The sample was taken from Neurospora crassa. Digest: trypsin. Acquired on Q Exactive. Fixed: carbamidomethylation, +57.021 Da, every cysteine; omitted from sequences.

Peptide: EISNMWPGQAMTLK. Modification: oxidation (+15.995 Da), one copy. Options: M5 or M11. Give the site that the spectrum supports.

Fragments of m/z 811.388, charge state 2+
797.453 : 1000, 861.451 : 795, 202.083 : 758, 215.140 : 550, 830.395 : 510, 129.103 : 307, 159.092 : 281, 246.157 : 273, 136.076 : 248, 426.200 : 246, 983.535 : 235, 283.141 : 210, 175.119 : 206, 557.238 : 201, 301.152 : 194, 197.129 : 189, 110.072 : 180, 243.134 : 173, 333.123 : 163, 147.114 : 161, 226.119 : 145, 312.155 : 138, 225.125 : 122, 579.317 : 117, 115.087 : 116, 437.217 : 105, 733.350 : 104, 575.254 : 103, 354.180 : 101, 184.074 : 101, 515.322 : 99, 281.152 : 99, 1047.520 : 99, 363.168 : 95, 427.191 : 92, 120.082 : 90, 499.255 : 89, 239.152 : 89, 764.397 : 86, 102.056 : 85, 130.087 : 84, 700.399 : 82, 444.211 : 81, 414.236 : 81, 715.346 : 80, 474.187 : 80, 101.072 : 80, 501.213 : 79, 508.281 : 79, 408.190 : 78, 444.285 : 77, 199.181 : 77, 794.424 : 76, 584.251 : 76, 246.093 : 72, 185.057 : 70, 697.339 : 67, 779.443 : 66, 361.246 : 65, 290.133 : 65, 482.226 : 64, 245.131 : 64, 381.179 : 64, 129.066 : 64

The modification sits at M11, so the peptide is EISNMWPGQAM(+15.99)TLK. M11, not M5, is consistent with b5+ at 575.254, y5+ at 579.317 and y8+ at 861.451.

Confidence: 0.99
Peaks accounted for: y8-CH4SO+ 797.453; y8+ 861.451; a2+ 215.140; y1-H2O+ 129.103; W immonium 159.092; b4-H2O+ 426.200; y9-CH4SO+ 983.535; PGQ internal 283.141; b5-H2O+ 557.238; b2+ 243.134; SNM internal 333.123; y1+ 147.114; b3-H2O+ 312.155; b2-H2O+ 225.125; y5+ 579.317; b5+ 575.254; PGQA internal 354.180; y5-CH4SO+ 515.322; y9+ 1047.520; y7+ 764.397; a1+ 102.056; y1-NH3+ 130.087; y7-CH4SO+ 700.399; b4+ 444.211; Q immonium 101.072; PGQAM(+15.99) internal 501.213; y4+ 508.281; y4-CH4SO+ 444.285; y3+ 361.246